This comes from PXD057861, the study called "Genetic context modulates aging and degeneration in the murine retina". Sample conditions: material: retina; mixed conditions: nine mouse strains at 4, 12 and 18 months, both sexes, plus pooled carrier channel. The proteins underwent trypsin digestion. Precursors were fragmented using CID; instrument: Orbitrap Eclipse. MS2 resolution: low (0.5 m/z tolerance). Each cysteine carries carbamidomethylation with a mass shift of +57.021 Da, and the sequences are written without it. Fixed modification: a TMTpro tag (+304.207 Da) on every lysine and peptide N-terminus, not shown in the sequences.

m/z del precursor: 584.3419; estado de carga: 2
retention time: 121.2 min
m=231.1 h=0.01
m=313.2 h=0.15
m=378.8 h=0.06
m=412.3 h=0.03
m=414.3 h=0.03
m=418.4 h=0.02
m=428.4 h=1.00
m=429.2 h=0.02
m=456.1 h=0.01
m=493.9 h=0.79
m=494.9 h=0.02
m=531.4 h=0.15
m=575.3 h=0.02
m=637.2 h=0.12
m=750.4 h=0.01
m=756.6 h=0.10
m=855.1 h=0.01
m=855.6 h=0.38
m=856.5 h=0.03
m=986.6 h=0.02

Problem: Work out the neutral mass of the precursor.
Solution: A neutral mass of 1166.669 Da follows from (m/z − 1.00728) × 2.

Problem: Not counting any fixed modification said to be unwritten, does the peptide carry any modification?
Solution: None to report.

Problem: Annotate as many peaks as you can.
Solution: y2 = 313.2 | y3 = 412.3 | y5 = 637.2 | b1 = 418.4 | b2 = 531.4 | b4 = 756.6 | b5 = 855.6 | b6 = 986.6 | b5 iso1 = 856.5

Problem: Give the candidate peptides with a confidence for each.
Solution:
1. LLPQVMY [99%]

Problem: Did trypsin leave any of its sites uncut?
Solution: No site was missed.

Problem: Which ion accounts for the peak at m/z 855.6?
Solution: m/z 855.6: b5, the first 5 residues (LLPQV), charge 1+.